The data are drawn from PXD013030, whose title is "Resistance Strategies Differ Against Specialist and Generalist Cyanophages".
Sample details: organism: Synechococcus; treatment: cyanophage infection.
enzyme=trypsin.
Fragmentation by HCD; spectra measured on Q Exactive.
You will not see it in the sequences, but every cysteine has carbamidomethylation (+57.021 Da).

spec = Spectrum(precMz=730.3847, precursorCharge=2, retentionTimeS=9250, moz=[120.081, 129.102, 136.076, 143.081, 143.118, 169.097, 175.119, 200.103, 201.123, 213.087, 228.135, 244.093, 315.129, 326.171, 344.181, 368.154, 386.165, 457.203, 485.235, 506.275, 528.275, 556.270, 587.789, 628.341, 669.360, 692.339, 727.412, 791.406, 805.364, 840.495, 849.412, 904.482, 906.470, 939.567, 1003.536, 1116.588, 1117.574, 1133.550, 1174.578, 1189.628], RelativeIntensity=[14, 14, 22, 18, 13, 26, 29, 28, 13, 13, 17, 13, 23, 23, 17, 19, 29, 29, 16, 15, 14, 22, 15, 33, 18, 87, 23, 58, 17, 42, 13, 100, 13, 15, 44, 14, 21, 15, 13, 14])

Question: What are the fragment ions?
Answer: y1 +R = 175.119; y4 +ALM(+15.99) = 506.275; y6 +GE = 692.339; y7 +V = 791.406; y8 +L = 904.482; y11 +DAV = 1189.628; b2 +AA = 143.081; b3 +G = 200.103; b5 +AD = 386.165; b6 +A = 457.203; b7 +V = 556.270; b8 +L = 669.360; y6-CH4SO = 628.341; y7-CH4SO = 727.412; y8-CH4SO = 840.495; b5-H2O = 368.154; a7 = 528.275; int. GAD = 244.093; int. AGAD = 315.129

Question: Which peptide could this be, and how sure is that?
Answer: AAGADAVLVGEALM(+15.99)R
How sure: 0.99

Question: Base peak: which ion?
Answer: Ion: y8. m/z: 904.482. Corresponds to the last 8 residues (LVGEALMR), charge 1+.

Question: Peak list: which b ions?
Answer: b2, b3, b5, b6, b7 and b8.

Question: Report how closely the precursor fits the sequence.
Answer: From the calculated m/z, 730.3823, an error of +3.3 ppm follows.